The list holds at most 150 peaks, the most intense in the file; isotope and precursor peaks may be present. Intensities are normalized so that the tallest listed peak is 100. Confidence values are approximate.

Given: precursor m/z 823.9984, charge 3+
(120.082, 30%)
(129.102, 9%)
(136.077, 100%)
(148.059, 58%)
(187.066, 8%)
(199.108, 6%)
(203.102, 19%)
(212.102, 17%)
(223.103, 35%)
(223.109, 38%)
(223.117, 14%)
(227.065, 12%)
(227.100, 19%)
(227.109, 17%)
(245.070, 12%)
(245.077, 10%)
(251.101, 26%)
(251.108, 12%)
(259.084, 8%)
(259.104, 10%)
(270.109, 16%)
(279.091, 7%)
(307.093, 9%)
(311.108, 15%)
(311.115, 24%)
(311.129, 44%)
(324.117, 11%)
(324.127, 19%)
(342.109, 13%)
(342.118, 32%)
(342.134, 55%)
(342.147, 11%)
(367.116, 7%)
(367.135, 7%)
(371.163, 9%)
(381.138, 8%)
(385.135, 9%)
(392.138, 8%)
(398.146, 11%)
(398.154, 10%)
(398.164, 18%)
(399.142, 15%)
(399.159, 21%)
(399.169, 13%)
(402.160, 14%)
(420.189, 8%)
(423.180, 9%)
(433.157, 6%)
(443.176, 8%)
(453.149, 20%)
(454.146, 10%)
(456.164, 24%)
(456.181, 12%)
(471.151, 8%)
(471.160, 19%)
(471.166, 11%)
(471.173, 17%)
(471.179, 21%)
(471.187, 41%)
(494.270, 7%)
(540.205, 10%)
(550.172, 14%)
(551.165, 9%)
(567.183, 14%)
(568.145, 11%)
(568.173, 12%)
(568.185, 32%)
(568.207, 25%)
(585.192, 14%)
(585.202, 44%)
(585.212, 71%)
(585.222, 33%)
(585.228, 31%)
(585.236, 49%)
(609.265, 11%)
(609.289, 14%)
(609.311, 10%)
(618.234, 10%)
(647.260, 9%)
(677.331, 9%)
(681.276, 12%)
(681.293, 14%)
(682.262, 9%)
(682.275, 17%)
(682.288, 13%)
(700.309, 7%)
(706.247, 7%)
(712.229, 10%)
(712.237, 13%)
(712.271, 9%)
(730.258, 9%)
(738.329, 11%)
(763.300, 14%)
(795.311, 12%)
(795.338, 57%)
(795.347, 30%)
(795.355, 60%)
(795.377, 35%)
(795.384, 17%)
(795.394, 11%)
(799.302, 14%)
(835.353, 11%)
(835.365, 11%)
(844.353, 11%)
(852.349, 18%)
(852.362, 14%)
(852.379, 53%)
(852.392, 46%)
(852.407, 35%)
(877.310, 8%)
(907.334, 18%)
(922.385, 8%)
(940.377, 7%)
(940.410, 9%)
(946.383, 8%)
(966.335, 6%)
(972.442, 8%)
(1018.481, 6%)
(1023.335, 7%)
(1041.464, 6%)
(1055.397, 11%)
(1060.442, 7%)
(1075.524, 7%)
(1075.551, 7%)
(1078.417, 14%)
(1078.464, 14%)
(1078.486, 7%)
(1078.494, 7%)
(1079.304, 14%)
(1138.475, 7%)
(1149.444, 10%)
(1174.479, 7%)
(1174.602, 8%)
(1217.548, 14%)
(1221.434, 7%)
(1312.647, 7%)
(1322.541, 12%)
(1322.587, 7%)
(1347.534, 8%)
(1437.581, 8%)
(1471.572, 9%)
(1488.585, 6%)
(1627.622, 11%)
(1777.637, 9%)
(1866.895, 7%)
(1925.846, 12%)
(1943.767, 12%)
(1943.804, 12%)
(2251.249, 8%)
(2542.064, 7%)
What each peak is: 120.082 -> imm. F | 136.077 -> imm. Y | 148.059 -> y1+ | 212.102 -> b2+ | 311.129 -> y2+ | 324.117 -> b3-NH3+ | 342.134 -> int. PED | 398.154 -> y3+ | 402.160 -> int. SNAE | 420.189 -> int. FSNA | 456.181 -> b4+ | 471.173 -> int. PEDE | 567.183 -> b5-H2O+ | 568.185 -> b5-NH3+ | 585.212 -> b5+ | 609.289 -> int. PLGPED | 682.275 -> b6+ | 712.271 -> y6+ | 795.355 -> b7+ | 799.302 -> y7+ | 835.353 -> b8-NH3+ | 852.379 -> b8+ | 946.383 -> y8+ | 1060.442 -> b10-H2O+ | 1078.464 -> b10+ | 1322.541 -> b12+ | 1437.581 -> b13+ | 1943.767 -> b18+
Top hit: NPEDEPLGPEDEDSFSNAESYE
ID confidence: 99%
Calculated mass: 2468.9616 Da; Precursor error: +4.8 ppm; Share of listed intensity explained: 30%; Organism: Homo sapiens; Neutral mass: 2468.973 Da; Residues the ladder does not order: N1-P2, E3-D4, P9-E10, D11-E12, N17-A18

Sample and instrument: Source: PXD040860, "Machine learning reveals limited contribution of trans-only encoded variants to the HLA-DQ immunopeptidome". Sample from Homo sapiens. Sample conditions: run type: fraction series; strain: IHW09031; material: HLA-homozygous B lymphoblastoid cells; medium: RPMI with 15% fetal bovine serum and sodium pyruvate; extract: HLA-DQ-bound peptides (SPVL3 antibody affinity eluate); fraction: RP-HPLC fraction 21. The peptides were analyzed without enzymatic digestion. Data were collected on TripleTOF 5600.